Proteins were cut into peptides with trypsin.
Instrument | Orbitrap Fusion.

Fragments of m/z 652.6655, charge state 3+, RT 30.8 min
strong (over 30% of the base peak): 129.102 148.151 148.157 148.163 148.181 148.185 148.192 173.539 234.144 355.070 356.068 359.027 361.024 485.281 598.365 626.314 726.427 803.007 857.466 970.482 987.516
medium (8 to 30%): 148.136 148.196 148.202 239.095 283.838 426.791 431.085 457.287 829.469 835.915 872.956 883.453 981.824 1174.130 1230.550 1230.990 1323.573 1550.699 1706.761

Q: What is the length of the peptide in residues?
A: Residue count: 17.

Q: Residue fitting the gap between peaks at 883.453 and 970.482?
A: The peaks are 87.029 apart, matching serine (S) with residue mass 87.032.

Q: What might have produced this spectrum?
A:
1. RTQVIQMESEKGSTFSK (0.99)

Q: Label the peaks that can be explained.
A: 234.144: y2 | 626.314: y6 | 883.453: y8 | 970.482: y9 | 485.281: b4 | 598.365: b5 | 726.427: b6 | 857.466: b7 | 129.102: y1-H2O | 457.287: a4 | 829.469: a7

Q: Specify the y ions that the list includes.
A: y2, y6, y8 and y9.

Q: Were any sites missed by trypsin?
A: Uncut after R1 and K11; total 2.